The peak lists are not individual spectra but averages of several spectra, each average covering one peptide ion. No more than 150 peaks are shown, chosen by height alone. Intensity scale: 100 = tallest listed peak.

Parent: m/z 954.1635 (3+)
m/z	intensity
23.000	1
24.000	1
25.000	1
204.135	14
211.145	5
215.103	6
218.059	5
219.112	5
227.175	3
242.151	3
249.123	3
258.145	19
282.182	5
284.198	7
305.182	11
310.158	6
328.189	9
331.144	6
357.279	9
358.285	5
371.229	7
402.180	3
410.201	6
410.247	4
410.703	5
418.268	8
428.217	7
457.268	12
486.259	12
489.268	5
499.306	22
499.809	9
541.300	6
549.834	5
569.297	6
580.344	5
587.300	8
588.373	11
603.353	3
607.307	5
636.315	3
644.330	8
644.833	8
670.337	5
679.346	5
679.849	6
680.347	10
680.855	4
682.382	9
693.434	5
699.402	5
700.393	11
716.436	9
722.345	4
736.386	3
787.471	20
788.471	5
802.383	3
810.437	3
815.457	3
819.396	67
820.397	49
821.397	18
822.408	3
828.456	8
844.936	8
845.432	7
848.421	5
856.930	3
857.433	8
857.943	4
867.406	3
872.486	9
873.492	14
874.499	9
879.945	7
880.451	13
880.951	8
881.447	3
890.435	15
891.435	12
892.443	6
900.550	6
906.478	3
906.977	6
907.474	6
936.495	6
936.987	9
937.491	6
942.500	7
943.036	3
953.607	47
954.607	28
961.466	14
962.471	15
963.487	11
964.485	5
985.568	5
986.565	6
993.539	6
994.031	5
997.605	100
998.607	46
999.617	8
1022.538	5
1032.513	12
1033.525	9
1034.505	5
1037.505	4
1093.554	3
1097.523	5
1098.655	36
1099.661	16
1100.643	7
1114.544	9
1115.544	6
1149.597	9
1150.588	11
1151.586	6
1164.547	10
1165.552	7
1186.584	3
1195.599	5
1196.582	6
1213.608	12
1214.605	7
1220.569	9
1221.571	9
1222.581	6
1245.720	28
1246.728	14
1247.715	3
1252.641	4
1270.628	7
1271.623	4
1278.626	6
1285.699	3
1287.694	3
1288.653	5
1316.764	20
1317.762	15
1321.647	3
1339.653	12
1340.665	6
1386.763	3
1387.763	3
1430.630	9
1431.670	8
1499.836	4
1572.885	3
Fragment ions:
mz,ion
204.135,y2+ +GK
305.182,y3+ +T
418.268,y4+ +L
588.373,y6+ +GL
716.436,y7+ +Q
787.471,y8+ +A
900.550,y9+ +L
997.605,y10+ +P
499.306,y10++
1098.655,y11+ +T
549.834,y11++
1245.720,y12+ +F
1316.764,y13+ +A
873.492,y17++
258.145,b3+ +SGL
371.229,b4+ +L
486.259,b5+ +D
587.300,b6+ +T
700.393,b7+ +L
828.456,b8+ +Q
699.402,y7-NH3+
569.297,b6-H2O+
682.382,b7-H2O+
810.437,b8-H2O+
1097.523,b11-H2O+
1196.582,b12-H2O+
211.145,internal PL
218.059,internal GC(+57.02)
219.112,internal AF
227.175,internal LL
242.151,internal LQ
249.123,internal FT
282.182,internal PLA
284.198,internal GLL
331.144,internal GC(+57.02)I
402.180,internal GC(+57.02)IA
410.247,internal PLAQ
580.344,internal PLAQGL
499.809,y10++ M+1
788.471,y8+ M+1
998.607,y10+ M+1
999.617,y10+ M+2
1099.661,y11+ M+1
1246.728,y12+ M+1
1247.715,y12+ M+2
1317.762,y13+ M+1
Likeliest peptide: SGLLDTLQN(+0.98)N(+0.98)GVGC(+57.02)IAFTPLAQGLLTGK, very strong, 99%
Mods: deamidation on N9, deamidation on N10 and carbamidomethylation on C14; Molecular formula: C125H206N32O42S; Monoisotopic mass: 2859.4688 Da; Bonds covered: 18 of 27; Protein match: L-glyceraldehyde 3-phosphate reductase (gpr, Q46851); Order not fixed by the main ion series: S1-L3, N9-G11, V12-I15, G23-L24, G27-K28

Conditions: Sample from Escherichia coli. The peptide ions were fragmented by HCD.